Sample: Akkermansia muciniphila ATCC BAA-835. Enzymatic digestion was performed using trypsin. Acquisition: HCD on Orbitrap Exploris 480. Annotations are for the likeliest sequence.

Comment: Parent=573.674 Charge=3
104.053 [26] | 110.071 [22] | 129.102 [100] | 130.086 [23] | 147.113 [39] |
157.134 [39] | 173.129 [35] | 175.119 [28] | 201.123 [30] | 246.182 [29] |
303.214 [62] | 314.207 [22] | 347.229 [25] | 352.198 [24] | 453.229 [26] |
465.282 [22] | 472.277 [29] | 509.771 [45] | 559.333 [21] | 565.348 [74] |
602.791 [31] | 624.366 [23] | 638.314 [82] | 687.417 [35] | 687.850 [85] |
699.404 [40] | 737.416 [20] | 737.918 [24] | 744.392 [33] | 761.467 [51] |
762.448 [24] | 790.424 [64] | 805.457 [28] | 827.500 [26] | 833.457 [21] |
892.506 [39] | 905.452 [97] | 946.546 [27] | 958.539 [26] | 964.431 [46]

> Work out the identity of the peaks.
imm M (104.053), y1-H2O (129.102), y1-NH3 (130.086), y1 (147.113), y2 (246.182), y4 (472.277), b5 (565.348), b11²⁺ (624.366), y6 (699.404), b13²⁺ (737.416), b13²⁺+i (737.918), b7 (761.467), y7 (827.500), b8 (892.506), y8 (958.539)

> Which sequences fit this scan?
TPRPLPVMKLNPEVK
Conf.: 99%

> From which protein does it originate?
Thymidylate synthase (thyA, B2UP71), residues 230 to 244.

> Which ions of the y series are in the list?
y1, y2, y4, y6, y7 and y8.

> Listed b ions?
b5, b7, b8, b11 and b13.